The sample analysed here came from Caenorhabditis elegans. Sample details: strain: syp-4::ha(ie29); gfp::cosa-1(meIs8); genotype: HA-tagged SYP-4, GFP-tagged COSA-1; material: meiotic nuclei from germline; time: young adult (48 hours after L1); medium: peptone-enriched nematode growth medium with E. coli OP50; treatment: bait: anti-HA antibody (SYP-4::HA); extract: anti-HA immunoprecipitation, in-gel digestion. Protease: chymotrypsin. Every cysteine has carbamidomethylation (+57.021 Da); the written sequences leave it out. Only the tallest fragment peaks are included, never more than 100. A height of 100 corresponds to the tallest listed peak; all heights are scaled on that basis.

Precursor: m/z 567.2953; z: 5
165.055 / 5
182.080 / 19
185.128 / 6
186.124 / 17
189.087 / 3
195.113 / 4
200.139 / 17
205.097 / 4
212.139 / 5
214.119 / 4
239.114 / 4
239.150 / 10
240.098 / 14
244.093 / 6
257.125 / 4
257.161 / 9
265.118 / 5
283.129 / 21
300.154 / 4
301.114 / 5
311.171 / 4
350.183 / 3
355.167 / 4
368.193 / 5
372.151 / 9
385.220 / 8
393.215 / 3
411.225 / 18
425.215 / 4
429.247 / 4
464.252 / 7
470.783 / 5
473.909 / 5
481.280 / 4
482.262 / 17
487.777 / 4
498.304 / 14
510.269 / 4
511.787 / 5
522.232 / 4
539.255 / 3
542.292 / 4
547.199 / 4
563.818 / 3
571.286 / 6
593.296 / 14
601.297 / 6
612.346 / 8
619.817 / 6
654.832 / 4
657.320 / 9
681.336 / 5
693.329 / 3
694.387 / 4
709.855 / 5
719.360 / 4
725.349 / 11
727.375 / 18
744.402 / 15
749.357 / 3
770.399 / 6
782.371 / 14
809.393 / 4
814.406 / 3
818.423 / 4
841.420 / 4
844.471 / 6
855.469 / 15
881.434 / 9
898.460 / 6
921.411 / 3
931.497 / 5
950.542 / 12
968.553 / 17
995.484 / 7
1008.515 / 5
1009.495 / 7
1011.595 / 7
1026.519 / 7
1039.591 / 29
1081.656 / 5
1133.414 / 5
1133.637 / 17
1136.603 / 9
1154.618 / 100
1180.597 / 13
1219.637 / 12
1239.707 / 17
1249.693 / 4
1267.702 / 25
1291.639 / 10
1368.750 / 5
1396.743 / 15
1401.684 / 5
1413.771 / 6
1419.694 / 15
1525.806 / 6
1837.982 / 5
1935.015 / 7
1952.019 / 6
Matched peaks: 182.080 y1 +Y | 283.129 y2 +T | 411.225 y3 +K | 482.262 y4 +A | 725.349 y6 +DQ | 782.371 y7 +G | 881.434 y8 +V | 995.484 y9 +N | 1180.597 y11 +GK | 654.832 y12 2+ +Q | 257.161 b2 +KQ | 385.220 b3 +Q | 498.304 b4 +I | 612.346 b5 +N | 727.375 b6 +D | 855.469 b7 +K | 968.553 b8 +L | 1039.591 b9 +A | 1154.618 b10 +D | 1267.702 b11 +I | 1396.743 b12 +E | 1837.982 b16 | 1952.019 b17 +N | 265.118 y2-H2O | 393.215 y3-H2O | 464.252 y4-H2O | 593.296 y5-NH3 | 1291.639 y12-NH3 | 1419.694 y13-NH3 | 709.855 y13-H2O 2+ | 239.150 b2-H2O | 368.193 b3-NH3 | 481.280 b4-NH3 | 950.542 b8-H2O | 511.787 b9-NH3 2+ | 1136.603 b10-H2O | 1249.693 b11-H2O | 818.423 b14-NH3 2+ | 1011.595 a9 | 1239.707 a11 | 1368.750 a12 | 185.128 int LA | 186.124 int GK | 200.139 int AK | 214.119 int NV | 244.093 int DQ | 257.125 int QQ | 300.154 int LAD | 301.114 int GDQ | 372.151 int GDQA | 429.247 int QAKT
Suggested sequence: KQQINDKLADIEQQGKNVGDQAKTY (very strong)
Modifications: none
Formula: C120H198N36O43
Share of listed intensity explained: 70%
Protein's organism: Caenorhabditis elegans
Measured neutral mass: 2831.440 Da
Order not fixed by the main ion series: K1-Q2, G15-K16, D20-Q21